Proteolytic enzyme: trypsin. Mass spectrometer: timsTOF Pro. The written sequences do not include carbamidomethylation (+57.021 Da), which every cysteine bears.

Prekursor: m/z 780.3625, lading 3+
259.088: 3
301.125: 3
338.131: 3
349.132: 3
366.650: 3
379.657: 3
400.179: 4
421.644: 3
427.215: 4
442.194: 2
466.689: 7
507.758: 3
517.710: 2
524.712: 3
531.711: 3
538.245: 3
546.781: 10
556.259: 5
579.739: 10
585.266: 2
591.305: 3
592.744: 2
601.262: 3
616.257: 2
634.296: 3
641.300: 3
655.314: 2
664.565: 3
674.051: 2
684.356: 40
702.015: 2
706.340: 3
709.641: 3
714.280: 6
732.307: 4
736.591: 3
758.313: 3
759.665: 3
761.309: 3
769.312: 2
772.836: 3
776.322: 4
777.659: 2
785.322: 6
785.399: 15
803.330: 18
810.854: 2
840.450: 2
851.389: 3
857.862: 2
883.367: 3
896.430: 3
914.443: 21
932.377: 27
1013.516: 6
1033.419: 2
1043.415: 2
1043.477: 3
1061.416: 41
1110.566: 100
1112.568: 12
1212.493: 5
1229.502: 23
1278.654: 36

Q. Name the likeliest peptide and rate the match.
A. YHSESQAEEPAPVETPPDEVK
Confidence: 99%

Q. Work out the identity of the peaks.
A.
mz,ion
301.125,b2
366.650,b6^2
427.215,int. PVET
466.689,b8^2
546.781,y10-H2O^2
579.739,b10^2
591.305,y11^2
684.356,y6
714.280,b6-H2O
785.322,b7-H2O
785.399,y7
803.330,b7
896.430,y8-H2O
914.443,y8
932.377,b8
1013.516,y9
1033.419,a9
1061.416,b9
1110.566,y10
1229.502,b11
1278.654,y12

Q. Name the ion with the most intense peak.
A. The peak at m/z 1110.566 comes from y10, that is, the last 10 residues (PVETPPDEVK), charge 1+.

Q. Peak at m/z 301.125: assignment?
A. The ion b2 gives the peak at m/z 301.125; it corresponds to the first 2 residues (YH), charge 1+.